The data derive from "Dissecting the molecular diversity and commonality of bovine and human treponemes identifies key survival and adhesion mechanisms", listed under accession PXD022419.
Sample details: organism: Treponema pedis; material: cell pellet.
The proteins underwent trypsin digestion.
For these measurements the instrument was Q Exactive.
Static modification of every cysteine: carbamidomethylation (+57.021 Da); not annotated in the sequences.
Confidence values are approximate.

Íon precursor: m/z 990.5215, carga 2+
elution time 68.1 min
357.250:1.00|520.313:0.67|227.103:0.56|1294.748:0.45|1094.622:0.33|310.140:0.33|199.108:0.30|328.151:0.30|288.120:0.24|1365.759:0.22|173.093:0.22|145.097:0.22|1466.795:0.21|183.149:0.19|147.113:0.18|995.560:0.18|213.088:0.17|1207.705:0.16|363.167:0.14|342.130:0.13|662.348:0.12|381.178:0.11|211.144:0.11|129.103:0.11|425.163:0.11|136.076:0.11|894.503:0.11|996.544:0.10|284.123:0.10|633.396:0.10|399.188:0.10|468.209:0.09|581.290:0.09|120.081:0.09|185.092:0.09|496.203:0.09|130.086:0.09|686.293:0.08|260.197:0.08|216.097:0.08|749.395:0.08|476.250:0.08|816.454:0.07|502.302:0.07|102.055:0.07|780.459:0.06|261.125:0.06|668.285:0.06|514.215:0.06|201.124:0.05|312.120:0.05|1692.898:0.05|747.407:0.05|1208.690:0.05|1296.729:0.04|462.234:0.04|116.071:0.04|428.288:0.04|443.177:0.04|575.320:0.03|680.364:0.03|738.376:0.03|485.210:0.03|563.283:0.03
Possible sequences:
1. TADPETASLVTNFIYPLK (confidence 0.99)
Calculated mass: 1979.0252 Da; Precursor mass error: +1.7 ppm; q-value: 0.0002; Protein: Oligopeptide ABC transporter substrate-bindingprotein (TPE_2092, S6A4N0); Observed mass: 1979.028 Da; Residues the ladder does not order: T1-A2, P4-E5
Marked peaks:
102.055 immonium E
120.081 immonium F
129.103 y(1)-H2O+
130.086 y(1)-NH3+
136.076 immonium Y
145.097 a(2)+
147.113 y(1)+
173.093 b(2)+
183.149 internal-PL-CO
185.092 internal-DP-CO
199.108 internal-PE-CO
201.124 internal-SL
211.144 internal-PL
213.088 internal-DP
216.097 internal-TN
227.103 internal-PE
260.197 y(2)+
261.125 internal-YP
284.123 internal-ADP
288.120 b(3)+
310.140 internal-PET-H2O
328.151 internal-PET
342.130 internal-DPE
357.250 y(3)+
363.167 internal-TNF
399.188 internal-PETA
443.177 internal-DPET
462.234 internal-VTNF
476.250 internal-TNFI
496.203 b(5)-H2O+
502.302 y(4)-H2O+
514.215 b(5)+
520.313 y(4)+
633.396 y(5)+
668.285 b(7)-H2O+
686.293 b(7)+
780.459 y(6)+
894.503 y(7)+
995.560 y(8)+
1094.622 y(9)+
1207.705 y(10)+
1294.748 y(11)+
1365.759 y(12)+
1692.898 y(15)+